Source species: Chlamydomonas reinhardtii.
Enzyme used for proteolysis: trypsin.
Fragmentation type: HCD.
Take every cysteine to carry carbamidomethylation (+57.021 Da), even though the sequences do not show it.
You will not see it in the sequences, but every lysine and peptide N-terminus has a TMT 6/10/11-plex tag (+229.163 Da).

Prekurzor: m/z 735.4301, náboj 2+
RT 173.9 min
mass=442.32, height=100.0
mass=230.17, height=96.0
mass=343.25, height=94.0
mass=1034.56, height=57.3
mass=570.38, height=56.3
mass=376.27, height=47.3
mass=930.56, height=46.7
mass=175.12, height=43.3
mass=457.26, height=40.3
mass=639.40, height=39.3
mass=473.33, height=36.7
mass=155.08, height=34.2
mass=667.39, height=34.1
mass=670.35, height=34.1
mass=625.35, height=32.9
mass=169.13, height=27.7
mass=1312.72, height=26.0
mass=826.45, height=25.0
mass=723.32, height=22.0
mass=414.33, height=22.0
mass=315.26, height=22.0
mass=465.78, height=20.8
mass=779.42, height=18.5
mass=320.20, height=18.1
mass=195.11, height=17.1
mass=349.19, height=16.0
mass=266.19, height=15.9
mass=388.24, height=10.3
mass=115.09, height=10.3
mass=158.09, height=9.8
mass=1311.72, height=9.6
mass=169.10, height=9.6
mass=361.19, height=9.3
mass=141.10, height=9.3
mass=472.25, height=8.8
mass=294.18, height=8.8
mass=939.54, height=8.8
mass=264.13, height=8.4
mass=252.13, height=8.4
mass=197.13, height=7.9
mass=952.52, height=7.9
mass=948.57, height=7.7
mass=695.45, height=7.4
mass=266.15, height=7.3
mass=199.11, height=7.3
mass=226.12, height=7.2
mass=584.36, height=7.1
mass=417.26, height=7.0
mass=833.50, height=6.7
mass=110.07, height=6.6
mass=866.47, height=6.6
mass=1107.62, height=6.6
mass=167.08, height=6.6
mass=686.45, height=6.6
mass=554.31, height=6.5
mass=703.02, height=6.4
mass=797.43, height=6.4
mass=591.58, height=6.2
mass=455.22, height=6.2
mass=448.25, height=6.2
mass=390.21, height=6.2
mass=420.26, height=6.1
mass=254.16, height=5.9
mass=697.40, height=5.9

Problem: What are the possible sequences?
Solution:
1. LVPPPS[Phospho]PPK | 0.99

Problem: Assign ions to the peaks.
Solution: 230.17 (tag ion), 294.18 (int(VPP)), 315.26 (a1), 320.20 (y4-H3PO4 2+), 343.25 (b1), 376.27 (y1), 414.33 (a2), 417.26 (y6-H3PO4 2+), 442.32 (b2), 465.78 (y7-H3PO4 2+), 473.33 (y2), 570.38 (y3), 639.40 (y4-H3PO4), 833.50 (y6-H3PO4), 930.56 (y7-H3PO4)

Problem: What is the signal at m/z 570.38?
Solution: Ion: y3. m/z: 570.38. Corresponds to the last 3 residues (PPK), charge 1+.

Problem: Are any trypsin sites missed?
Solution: Zero missed sites.

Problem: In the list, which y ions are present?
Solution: y1, y2 and y3.

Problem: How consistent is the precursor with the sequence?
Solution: Theoretical m/z = 735.4303, thus error = -0.3 ppm.